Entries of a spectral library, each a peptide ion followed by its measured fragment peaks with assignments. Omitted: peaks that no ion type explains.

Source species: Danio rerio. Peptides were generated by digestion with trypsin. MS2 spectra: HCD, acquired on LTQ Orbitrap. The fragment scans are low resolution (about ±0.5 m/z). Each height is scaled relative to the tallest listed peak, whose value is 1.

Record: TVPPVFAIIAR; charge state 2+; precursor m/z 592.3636
173.16/0.093 [a(2)]
175.16/0.012 [y(1)]
201.15/0.026 [b(2)]
443.94/0.134 [y(8)^2]
472.39/0.014 [y(4)]
492.50/1.000 [y(9)^2]
543.37/0.028 [y(5)]
690.46/0.095 [y(6)]
691.44/0.028 [y(6)+i]
789.48/0.044 [y(7)]
790.49/0.014 [y(7)+i]
886.54/0.121 [y(8)]
887.50/0.055 [y(8)+i]
983.61/0.122 [y(9)]
984.57/0.059 [y(9)+i]
ID confidence: 99%